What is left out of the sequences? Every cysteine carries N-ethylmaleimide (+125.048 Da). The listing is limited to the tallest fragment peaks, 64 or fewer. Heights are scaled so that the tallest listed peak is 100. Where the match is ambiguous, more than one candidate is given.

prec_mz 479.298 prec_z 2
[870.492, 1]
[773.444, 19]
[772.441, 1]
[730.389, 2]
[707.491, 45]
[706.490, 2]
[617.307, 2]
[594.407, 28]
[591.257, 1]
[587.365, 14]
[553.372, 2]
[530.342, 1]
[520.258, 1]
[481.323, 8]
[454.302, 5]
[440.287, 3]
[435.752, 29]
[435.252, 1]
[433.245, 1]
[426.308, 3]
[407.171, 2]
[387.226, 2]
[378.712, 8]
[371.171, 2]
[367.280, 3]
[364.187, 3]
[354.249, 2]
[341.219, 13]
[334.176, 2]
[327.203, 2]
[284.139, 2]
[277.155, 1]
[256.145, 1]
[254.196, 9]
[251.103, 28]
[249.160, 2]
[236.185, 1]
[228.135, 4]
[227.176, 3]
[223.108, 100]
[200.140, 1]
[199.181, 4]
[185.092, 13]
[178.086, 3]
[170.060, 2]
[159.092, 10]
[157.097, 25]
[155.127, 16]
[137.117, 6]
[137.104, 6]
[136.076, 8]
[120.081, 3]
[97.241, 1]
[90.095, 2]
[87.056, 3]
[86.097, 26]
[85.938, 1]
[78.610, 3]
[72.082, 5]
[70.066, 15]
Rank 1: SYILNIVK[Label:13C(6)15N(2)] (99%)
Calculated mass: 956.5786 Da | Explained intensity: 64% | Source protein: T-complex protein 1 subunit delta (CCT4, Q9VK69) | Protein positions: 275-282 | Protein's organism: Drosophila melanogaster | Measured neutral mass: 956.581 Da | Order taken from the database: S1-Y2
Annotation: imm(V) = 72.082; imm(L/I) = 86.097; imm(N) = 87.056; imm(Y) = 136.076; y1-H2O = 137.117; y1 = 155.127; int(IL-CO) = 199.181; int(LN-CO) = 200.140; a2 = 223.108; int(IL) = 227.176; int(LN) = 228.135; y2-H2O = 236.185; int(YI-CO) = 249.160; b2 = 251.103; y2 = 254.196; int(YI) = 277.155; int(NIV) = 327.203; int(ILN) = 341.219; y6++ = 354.249; b3 = 364.187; y3 = 367.280; int(LNIV) = 440.287; int(ILNI) = 454.302; y4 = 481.323; y5 = 594.407; y6 = 707.491

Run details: The biological material was derived from Drosophila melanogaster. Conditions of this sample: strain: S2R+; material: cells; silac mix: Hakai knockdown (heavy) vs lacZ control knockdown (light), forward. The protein sample was treated with trypsin for digestion. Fragmentation: HCD; instrument: Q Exactive Plus.